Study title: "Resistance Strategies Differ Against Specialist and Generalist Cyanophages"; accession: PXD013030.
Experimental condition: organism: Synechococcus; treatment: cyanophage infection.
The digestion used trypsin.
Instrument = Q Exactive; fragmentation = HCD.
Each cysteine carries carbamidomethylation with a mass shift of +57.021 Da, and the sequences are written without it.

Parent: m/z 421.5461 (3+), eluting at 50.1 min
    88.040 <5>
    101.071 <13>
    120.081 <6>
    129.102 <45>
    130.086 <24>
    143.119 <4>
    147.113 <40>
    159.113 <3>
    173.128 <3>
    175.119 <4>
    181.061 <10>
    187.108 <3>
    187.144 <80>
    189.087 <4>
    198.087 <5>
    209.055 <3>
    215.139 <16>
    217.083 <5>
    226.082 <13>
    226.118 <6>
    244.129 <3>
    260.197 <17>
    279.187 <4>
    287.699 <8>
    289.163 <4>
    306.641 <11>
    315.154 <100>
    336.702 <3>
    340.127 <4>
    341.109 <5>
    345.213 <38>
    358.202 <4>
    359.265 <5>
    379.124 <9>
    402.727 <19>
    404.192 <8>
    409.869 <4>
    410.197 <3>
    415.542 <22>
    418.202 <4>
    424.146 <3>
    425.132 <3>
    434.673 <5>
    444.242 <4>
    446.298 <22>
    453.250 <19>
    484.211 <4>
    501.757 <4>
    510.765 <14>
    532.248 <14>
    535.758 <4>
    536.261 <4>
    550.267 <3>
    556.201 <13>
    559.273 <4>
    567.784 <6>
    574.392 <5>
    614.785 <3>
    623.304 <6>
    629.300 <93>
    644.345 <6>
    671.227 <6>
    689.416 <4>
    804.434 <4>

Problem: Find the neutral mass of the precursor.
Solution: 1261.616 Da, where the mass equals 3 times (m/z − 1.00728).

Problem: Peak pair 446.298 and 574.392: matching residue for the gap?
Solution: Subtraction gives 128.094, which matches the residue mass of lysine (K) (128.095).

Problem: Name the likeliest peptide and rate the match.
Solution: QNDTDDKSVIK
Match confidence: very strong
Runners-up: none close

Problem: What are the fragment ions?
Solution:
y1-H2O+	129.102
y1+	147.113
y6++	345.213
y1-NH3+	130.086
y4+	446.298
prec-H2O+++	415.542
y7++	402.727
y8++	453.250
y2+	260.197
y4-NH3++	215.139
y9++	510.765
b2-NH3+	226.082
b5-H2O+	556.201
a1+	101.071
y5++	287.699
y10++	567.784
b6-H2O+	671.227
internal-DT	217.083
y5+	574.392
b3-NH3+	341.109
y3+	359.265
D immonium	88.040
y10-NH3++	559.273
y8-H2O++	444.242
internal-DT-CO	189.087
y9-H2O++	501.757
b3-H2O+	340.127
y5-NH3++	279.187
y6+	689.416
internal-DK	244.129
y6-NH3++	336.702
internal-SV-CO	159.113
internal-SV	187.108